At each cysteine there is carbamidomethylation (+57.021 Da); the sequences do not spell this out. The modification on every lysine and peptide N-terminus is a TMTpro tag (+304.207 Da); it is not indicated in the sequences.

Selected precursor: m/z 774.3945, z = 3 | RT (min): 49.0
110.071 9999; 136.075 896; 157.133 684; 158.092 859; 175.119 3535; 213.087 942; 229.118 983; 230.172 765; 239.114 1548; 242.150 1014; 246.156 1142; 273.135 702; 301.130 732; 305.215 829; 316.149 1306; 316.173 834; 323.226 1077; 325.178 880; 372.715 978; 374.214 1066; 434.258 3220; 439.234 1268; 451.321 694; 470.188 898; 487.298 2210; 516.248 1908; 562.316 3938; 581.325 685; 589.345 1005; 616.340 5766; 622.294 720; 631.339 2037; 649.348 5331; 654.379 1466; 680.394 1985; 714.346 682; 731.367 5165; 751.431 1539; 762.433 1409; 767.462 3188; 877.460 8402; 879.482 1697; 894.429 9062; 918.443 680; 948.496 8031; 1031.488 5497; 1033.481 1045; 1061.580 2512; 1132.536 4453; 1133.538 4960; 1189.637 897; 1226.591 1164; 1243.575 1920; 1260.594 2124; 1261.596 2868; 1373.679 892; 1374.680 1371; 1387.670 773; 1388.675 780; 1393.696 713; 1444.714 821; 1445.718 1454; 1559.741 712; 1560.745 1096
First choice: EQSLDALQTHYDELQAR
Confidence in the match: confident
Calculated monoisotopic mass: 2320.1620 Da | Precursor error: -0.1 ppm | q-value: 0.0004 | Source protein: Golgin subfamily A member 3 (GOLGA3, Q08378) | Protein positions: 737-753 | Taxon: Homo sapiens
Fragment annotation: 110.071 imm. H; 136.075 imm. Y; 158.092 y1-NH3; 175.119 y1; 229.118 int(LD); 239.114 int(TH); 242.150 int(LQ); 246.156 y2; 273.135 int(HY-CO); 301.130 int(HY); 305.215 whole tag; 316.149 int(SLD); 374.214 y3; 434.258 b1; 487.298 y4; 516.248 y8 2+; 562.316 b2; 616.340 y5; 622.294 y10-NH3 2+; 631.339 b3-H2O; 649.348 b3; 714.346 y6-NH3; 731.367 y6; 762.433 b4; 877.460 b5; 894.429 y7; 948.496 b6; 1031.488 y8; 1061.580 b7; 1132.536 y9; 1133.538 y9 M+1; 1189.637 b8; 1243.575 y10-NH3; 1260.594 y10; 1261.596 y10 M+1; 1373.679 y11; 1374.680 y11 M+1; 1444.714 y12; 1559.741 y13; 1560.745 y13 M+1

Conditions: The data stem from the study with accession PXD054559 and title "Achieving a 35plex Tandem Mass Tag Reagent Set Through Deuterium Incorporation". Species sampled: Homo sapiens. enzyme=trypsin. Fragmentation by HCD.